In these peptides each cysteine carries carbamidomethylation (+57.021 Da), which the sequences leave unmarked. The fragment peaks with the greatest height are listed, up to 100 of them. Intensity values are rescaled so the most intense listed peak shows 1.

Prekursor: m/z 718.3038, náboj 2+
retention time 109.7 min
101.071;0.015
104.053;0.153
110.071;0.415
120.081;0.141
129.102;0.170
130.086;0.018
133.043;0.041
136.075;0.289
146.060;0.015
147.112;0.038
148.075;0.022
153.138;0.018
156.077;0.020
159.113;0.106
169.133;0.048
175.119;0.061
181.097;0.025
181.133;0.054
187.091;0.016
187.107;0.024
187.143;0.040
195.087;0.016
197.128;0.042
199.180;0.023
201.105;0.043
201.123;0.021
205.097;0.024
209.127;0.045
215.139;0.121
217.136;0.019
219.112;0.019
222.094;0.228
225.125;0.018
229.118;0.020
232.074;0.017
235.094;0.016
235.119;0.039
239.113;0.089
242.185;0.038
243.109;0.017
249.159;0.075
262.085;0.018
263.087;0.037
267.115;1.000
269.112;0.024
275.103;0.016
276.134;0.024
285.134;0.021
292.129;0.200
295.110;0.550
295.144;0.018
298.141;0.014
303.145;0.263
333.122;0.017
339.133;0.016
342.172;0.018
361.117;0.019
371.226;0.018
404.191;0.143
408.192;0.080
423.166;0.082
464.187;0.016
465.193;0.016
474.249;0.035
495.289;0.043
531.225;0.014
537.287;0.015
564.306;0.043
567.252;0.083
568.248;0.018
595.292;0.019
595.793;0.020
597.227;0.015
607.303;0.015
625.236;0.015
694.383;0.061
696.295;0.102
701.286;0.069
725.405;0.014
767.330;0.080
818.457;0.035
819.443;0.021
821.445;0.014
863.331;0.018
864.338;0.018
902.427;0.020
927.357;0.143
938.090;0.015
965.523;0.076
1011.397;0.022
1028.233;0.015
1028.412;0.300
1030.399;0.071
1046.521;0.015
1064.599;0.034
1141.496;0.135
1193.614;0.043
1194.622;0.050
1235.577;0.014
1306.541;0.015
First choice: MYITCAEYTHF (secure, 99%)
Modifications: only the fixed ones
Precursor mass error: -1.2 ppm
Protein: RING-type E3 ubiquitin-protein ligase PPIL2 (PPIL2, Q13356)
Taxon: Homo sapiens
Observed mass: 1434.593 Da
Ions assigned:
| m/z | ion |
|---|---|
| 267.115 | a2 |
| 295.110 | b2 |
| 110.071 | imm H |
| 1028.412 | y8 |
| 136.075 | imm Y |
| 303.145 | y2 |
| 104.053 | imm M |
| 404.191 | y3 |
| 927.357 | y7 |
| 120.081 | imm F |
| 1141.496 | y9 |
| 215.139 | internal-IT |
| 696.295 | y5 |
| 239.113 | internal-TH |
| 567.252 | y4 |
| 408.192 | b3 |
| 767.330 | y6 |
| 197.128 | internal-IT-H2O |
| 133.043 | imm C(cam) |
| 187.143 | internal-IT-CO |
| 148.075 | y1-H2O |
| 285.134 | y2-H2O |
| 361.117 | internal-CAE |
| 262.085 | internal-TC |
| 333.122 | internal-TCA |
| 232.074 | internal-CA |
| 465.193 | internal-AEYT |
| 464.187 | y7²⁺ |

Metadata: Sample source (organism): Homo sapiens. Nuclear extracts incubated with immobilised DNA baits; on-bead digestion, direct dimethyl labeling (forward/reverse swap) or label-free; nuclear proteomes by FASP with SAX fractionation and UPS2 spike-in; Q Exactive LC-MS/MS. The sample: strain: K562; treatment: none (nuclear proteome); extract: nuclear extract, FASP digest; method: label-free, SAX fractionation; fraction: SAX pH 5. The data were collected using HCD fragmentation.